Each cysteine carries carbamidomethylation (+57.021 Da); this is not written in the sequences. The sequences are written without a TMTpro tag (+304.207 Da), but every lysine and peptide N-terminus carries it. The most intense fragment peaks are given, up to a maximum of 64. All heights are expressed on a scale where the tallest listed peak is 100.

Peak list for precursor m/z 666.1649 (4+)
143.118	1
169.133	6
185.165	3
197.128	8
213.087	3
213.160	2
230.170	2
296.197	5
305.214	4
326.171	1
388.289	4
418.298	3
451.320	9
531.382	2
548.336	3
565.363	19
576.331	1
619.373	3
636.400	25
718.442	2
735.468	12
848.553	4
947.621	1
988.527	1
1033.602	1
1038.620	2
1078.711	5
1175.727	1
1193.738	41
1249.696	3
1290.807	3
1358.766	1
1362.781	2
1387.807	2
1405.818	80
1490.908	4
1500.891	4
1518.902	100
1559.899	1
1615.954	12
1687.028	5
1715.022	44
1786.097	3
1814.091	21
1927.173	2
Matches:
1. LLDKDPDLPVVIVANK, 99%
PTMs: only the fixed ones
Monoisotopic mass: 2660.6298 Da
Precursor error: +0.3 ppm
Intensity explained: 95%
Bond coverage: 13 of 15
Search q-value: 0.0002
Protein's organism: Rattus norvegicus
Residues whose order the peaks leave open: D3-K4, P6-D7
Identified fragments:
143.118	1 = unassigned
169.133	6 = PV-28 internal
185.165	3 = VI-28 internal
197.128	8 = PV internal
213.087	3 = DP internal
213.160	2 = VI internal
230.170	2 = unassigned
296.197	5 = PVV internal
305.214	4 = intact tag
326.171	1 = PDL internal
388.289	4 = unassigned
418.298	3 = b1
451.320	9 = y1
531.382	2 = b2
548.336	3 = y2-17
565.363	19 = y2
576.331	1 = unassigned
619.373	3 = y3-17
636.400	25 = y3
718.442	2 = y4-17
735.468	12 = y4
848.553	4 = y5
947.621	1 = y6
988.527	1 = unassigned
1033.602	1 = unassigned
1038.620	2 = unassigned
1078.711	5 = b4
1175.727	1 = b5-18
1193.738	41 = b5
1249.696	3 = unassigned
1290.807	3 = unassigned
1358.766	1 = unassigned
1362.781	2 = unassigned
1387.807	2 = b7-18
1405.818	80 = b7
1490.908	4 = a8
1500.891	4 = b8-18
1518.902	100 = b8
1559.899	1 = unassigned
1615.954	12 = b9
1687.028	5 = a10
1715.022	44 = b10
1786.097	3 = a11
1814.091	21 = b11
1927.173	2 = b12

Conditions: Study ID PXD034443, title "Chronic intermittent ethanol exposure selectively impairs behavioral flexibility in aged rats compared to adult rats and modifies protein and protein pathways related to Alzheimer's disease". This sample is of Rattus norvegicus origin. Recorded for this sample: material: hippocampus; time: young adult (8 weeks old at start); tmt mix: ethanol gavage and water gavage rats; fraction: 12. Protein cleavage by trypsin. The peptides were measured on Q Exactive HF.